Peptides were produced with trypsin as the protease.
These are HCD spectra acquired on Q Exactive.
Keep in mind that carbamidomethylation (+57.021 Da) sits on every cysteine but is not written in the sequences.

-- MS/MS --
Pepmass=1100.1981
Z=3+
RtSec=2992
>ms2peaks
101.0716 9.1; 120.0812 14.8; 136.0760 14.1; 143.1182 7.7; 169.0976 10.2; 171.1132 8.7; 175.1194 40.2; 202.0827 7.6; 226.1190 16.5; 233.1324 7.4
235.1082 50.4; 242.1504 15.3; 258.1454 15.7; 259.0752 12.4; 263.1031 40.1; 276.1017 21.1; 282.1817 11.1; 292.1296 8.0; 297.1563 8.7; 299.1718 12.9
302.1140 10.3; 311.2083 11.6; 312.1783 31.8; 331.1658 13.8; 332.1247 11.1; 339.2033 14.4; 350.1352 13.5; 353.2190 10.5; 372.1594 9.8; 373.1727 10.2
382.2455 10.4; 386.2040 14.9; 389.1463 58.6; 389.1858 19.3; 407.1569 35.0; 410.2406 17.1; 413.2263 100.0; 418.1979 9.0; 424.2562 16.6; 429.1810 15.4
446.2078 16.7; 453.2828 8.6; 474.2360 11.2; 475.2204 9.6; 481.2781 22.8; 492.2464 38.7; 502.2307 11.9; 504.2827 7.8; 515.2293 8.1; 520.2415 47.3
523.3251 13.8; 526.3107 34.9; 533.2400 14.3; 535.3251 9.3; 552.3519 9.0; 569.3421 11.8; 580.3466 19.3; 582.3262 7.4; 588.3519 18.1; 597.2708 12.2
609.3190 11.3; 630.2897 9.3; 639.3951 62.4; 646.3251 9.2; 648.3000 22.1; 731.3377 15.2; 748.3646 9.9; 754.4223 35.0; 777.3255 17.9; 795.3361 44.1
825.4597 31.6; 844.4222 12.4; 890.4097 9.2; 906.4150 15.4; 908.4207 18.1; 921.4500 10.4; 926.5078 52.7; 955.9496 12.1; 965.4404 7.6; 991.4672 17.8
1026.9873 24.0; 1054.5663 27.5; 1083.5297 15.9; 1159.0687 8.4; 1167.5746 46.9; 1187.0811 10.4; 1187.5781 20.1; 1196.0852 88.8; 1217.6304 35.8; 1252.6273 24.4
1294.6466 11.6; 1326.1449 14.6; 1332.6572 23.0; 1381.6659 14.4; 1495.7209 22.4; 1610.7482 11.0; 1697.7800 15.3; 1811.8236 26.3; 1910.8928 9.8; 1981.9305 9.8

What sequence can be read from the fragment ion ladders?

In neutral form, the 3+ precursor at m/z 1100.1981 has a mass of 3297.572 Da.

Here is the y series, read from the C-terminus and starting from water plus a proton (19.018):
y1 175.1194: +156.1016 = R
y2 312.1783: +137.0589 = H
y3 413.2263: +101.0480 = T
y4 526.3107: +113.0844 = L/I
y5 639.3951: +113.0844 = L/I
y6 754.4223: +115.0272 = D
y7 825.4597: +71.0374 = A
y8 926.5078: +101.0481 = T
y9 1054.5663: +128.0585 = Q
y10 1217.6304: +163.0641 = Y
y11 1332.6572: +115.0268 = D
y12 1495.7209: +163.0637 = Y
y13 1610.7482: +115.0273 = D
y14 1697.7800: +87.0318 = S
y15 1811.8236: +114.0436 = N
y16 1910.8928: +99.0692 = V
y17 1981.9305: +71.0377 = A
From the final y ion to the whole peptide (MH+): 1316.65 = an unresolved gap

b-ion ladder, read starting at the N-terminus, from a single proton (1.007):
b2 263.1031: +262.0958 = a gap that may be D + F, or M + M (this step gives no order)
b3 350.1352: +87.0321 = S
b4 407.1569: +57.0217 = G
b5 520.2415: +113.0846 = L/I
b6 648.3000: +128.0585 = Q
b7 795.3361: +147.0361 = M(+15.99)
b8 908.4207: +113.0846 = L/I
b9 965.4404: +57.0197 = G

Given the precursor mass, the b ion at 965.4404 and the y ion at 1981.9305 break bonds that are 352.22 apart: an unresolved gap

Together the steps give [gap 262.0958]SGLQM(ox)LG[gap 352.22]AVNSDYDYQTADLLTHR, with each open stretch written as its mass. Read L as L or I.

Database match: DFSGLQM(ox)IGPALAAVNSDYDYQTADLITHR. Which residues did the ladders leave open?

262.0958 = DF (calculated 262.095)
352.22 = PALA (calculated 352.211)
Peptide mass: 3297.561 Da (calculated).

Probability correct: 99%
Fragment ions:
Imm-Q 101.0716
Imm-F 120.0812
Imm-Y 136.0760
GL-CO internal 143.1182
PA internal 169.0976
GL internal 171.1132
y1 175.1194
NS internal 202.0827
GPA internal 226.1190
a2 235.1082
LQ internal 242.1504
SGL internal 258.1454
b2 263.1031
QM(ox) internal 276.1017
PAL internal 282.1817
YQ internal 292.1296
GLQ internal 299.1718
y2 312.1783
b3-H2O 332.1247
IGPA internal 339.2033
b3 350.1352
PALA internal 353.2190
SGLQ internal 386.2040
b4-H2O 389.1463
LQM(ox) internal 389.1858
b4 407.1569
y3 413.2263
PALAA internal 424.2562
GLQM(ox) internal 446.2078
a5 492.2464
b5-H2O 502.2307
b5 520.2415
PALAAV internal 523.3251
y4 526.3107
y10(2+) 609.3190
b6-H2O 630.2897
y5 639.3951
b6 648.3000
b7-CH4SO 731.3377
y12(2+) 748.3646
y6 754.4223
b7-H2O 777.3255
b7 795.3361
y7 825.4597
b8-CH4SO 844.4222
b8-H2O 890.4097
y15(2+) 906.4150
b8 908.4207
y8 926.5078
y16(2+) 955.9496
b9 965.4404
y17(2+) 991.4672
y18(2+) 1026.9873
y9 1054.5663
y19(2+) 1083.5297
y21-NH3(2+) 1159.0687
y21(2+) 1167.5746
y22-H2O(2+) 1187.0811
y22-NH3(2+) 1187.5781
y22(2+) 1196.0852
y10 1217.6304
y23(2+) 1252.6273
y24(2+) 1326.1449
y11 1332.6572
y25-NH3(2+) 1381.6659
y12 1495.7209
y13 1610.7482
y14 1697.7800
y15 1811.8236
y16 1910.8928
y17 1981.9305